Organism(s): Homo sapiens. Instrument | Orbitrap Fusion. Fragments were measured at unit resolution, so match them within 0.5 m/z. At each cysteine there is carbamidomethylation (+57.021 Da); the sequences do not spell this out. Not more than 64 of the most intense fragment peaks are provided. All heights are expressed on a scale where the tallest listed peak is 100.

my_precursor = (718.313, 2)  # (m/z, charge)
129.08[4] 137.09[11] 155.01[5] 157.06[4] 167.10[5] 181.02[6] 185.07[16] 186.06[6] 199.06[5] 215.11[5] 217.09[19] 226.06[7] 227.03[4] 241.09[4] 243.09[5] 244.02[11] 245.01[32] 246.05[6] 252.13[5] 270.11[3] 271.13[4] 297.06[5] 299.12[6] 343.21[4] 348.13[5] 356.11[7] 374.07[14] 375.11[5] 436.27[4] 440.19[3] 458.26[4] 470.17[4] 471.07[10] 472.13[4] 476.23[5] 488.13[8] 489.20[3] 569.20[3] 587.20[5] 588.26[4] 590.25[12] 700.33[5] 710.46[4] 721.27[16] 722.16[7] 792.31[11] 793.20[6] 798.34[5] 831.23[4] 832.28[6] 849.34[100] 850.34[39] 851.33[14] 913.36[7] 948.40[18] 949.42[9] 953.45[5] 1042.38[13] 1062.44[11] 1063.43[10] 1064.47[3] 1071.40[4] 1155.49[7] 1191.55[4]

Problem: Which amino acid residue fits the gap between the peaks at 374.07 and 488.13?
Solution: Delta = 114.06; match: asparagine (N) (residue mass 114.04).

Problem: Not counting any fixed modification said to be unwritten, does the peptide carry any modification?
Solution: Modified: yes (a heavy SILAC label on R12).

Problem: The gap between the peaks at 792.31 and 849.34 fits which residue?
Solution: The spacing of 57.03 matches glycine (G), whose residue mass is 57.02.

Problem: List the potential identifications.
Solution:
  DEENVGAMNQYR[Label:13C(6)15N(4)] [confident]

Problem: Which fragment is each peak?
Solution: 167.10 -> y1-H2O; 185.07 -> y1; 217.09 -> a2; 245.01 -> b2; 348.13 -> y2; 356.11 -> b3-H2O; 374.07 -> b3; 375.11 -> b3 13C; 458.26 -> y3-H2O; 470.17 -> b4-H2O; 471.07 -> b4-NH3; 472.13 -> b4-NH3 13C; 476.23 -> y3; 488.13 -> b4; 489.20 -> b4 13C; 569.20 -> b5-H2O; 587.20 -> b5; 590.25 -> y4; 721.27 -> y5; 722.16 -> y5 13C; 792.31 -> y6; 793.20 -> y6 13C; 832.28 -> y7-NH3; 849.34 -> y7; 850.34 -> y7 13C; 948.40 -> y8; 949.42 -> y8 13C; 1062.44 -> y9; 1071.40 -> b10-NH3; 1191.55 -> y10

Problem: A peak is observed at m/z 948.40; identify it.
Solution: The annotation at m/z 948.40 is y8, which stands for the last 8 residues (VGAMNQYR), charge 1+.